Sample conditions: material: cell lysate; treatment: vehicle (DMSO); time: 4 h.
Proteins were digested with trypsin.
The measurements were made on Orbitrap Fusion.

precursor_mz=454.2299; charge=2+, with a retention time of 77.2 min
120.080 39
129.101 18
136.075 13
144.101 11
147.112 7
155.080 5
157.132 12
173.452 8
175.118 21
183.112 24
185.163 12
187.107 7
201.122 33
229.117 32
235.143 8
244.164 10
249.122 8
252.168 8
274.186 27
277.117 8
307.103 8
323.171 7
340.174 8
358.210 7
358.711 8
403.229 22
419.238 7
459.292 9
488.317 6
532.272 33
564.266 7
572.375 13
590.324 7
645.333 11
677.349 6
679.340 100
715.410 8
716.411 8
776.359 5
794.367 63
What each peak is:
175.118: y1 +R
274.186: y2 +V
403.229: y3 +E
532.272: y4 +E
679.340: y5 +F
340.174: y5^2+
794.367: y6 +D
229.117: b2 +LD
776.359: y6-H2O
201.122: a2
249.122: int FE-CO
277.117: int FE
120.080: immonium F
Peptide call: LDFEEVR (confident)
Molecular formula: C40H62N10O14 | Theoretical neutral mass: 906.4447 Da | Mass error: +0.6 ppm | Intensity explained: 61% | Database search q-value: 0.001